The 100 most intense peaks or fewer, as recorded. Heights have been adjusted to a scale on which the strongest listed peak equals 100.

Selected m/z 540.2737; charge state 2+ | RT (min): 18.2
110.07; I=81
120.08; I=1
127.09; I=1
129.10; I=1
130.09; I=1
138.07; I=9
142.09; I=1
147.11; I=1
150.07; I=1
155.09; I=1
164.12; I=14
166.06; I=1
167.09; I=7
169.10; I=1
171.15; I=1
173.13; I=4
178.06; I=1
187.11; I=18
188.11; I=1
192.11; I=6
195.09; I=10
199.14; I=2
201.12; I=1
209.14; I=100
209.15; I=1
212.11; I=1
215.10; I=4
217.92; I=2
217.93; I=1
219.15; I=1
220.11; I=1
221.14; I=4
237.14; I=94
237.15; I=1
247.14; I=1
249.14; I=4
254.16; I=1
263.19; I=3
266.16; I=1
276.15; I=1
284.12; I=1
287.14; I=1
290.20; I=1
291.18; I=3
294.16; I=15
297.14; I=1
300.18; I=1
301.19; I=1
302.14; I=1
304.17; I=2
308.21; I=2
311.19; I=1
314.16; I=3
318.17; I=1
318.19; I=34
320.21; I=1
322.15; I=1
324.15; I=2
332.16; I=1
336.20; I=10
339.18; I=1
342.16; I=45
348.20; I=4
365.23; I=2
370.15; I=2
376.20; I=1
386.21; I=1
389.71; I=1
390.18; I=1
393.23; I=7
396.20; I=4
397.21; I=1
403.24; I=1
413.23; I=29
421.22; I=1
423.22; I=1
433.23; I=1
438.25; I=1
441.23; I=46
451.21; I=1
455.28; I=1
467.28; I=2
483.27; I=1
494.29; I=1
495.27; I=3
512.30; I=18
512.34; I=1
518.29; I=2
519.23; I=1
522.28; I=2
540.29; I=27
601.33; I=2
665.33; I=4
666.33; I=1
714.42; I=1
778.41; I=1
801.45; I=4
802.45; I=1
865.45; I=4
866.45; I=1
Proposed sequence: DVSIM[Oxidation]K[GG]EK
Confidence: high, 85%
Lower-ranked matches: DVSIM[Oxidation]KEK[GG] (very low, 5%)
The fragments leave the site open.
Formula: C44H78N12O17S; Calculated mass: 1078.5329 Da; Backbone bonds with an ion: 5 of 7; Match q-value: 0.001; Protein match: Glycerophosphodiester phosphodiesterase domain-containing protein 5 (GDPD5, Q8WTR4); Position in protein: 545-552; Protein's organism: Homo sapiens; Order taken from the database: D1-V2, K6-E7
Annotation (top candidate): {"129.10": "y1-H2O", "130.09": "y1-NH3", "147.11": "y1", "187.11": "a2", "188.11": "a2 M+1", "215.10": "b2", "284.12": "b3-H2O", "302.14": "b3", "389.71": "y5^2+", "433.23": "y6^2+", "518.29": "y3", "601.33": "y4-CH4SO", "665.33": "y4", "666.33": "y4 M+1", "714.42": "y5-CH4SO", "778.41": "y5", "801.45": "y6-CH4SO", "802.45": "y6-CH4SO M+1", "865.45": "y6", "866.45": "y6 M+1"}

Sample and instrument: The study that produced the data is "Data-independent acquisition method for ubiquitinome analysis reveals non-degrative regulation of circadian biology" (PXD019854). The sample originates from Homo sapiens. Recorded for this sample: strain: U2OS; material: cells; treatment: MG132 (proteasome inhibitor); dose: 10 µM; time: 4 h; medium: DMEM with 10% fetal bovine serum; extract: diGly (K-ε-GG) antibody enrichment; fraction: pool P2. Digest: trypsin. The peptide ions were fragmented by HCD; the mass spectrometer was Q Exactive.